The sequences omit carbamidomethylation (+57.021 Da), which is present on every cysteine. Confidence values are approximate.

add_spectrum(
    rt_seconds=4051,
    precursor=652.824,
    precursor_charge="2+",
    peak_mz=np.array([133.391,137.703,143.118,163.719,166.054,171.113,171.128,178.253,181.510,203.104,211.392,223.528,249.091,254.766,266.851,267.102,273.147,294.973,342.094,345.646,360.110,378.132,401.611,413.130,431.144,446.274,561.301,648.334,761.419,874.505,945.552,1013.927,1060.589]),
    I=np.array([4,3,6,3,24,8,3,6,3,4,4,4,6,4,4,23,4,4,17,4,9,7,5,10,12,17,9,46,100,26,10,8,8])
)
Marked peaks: y4 = 446.274, y5 = 561.301, y6 = 648.334, y7 = 761.419, y8 = 874.505, b4 = 431.144, b3-H2O = 342.094, b4-H2O = 413.130
Sequence: EDDAILSDLASR (0.99)
Formula: C53H89N15O23 | Explained intensity: 58% | Cleavages seen: 5 of 11 | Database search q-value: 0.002 | Order not shown by the fragments: E1-A4, L9-R12

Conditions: The sample was sourced from Staphylococcus aureus. Proteins were subjected to digestion with trypsin. The instrument was Orbitrap Fusion Lumos.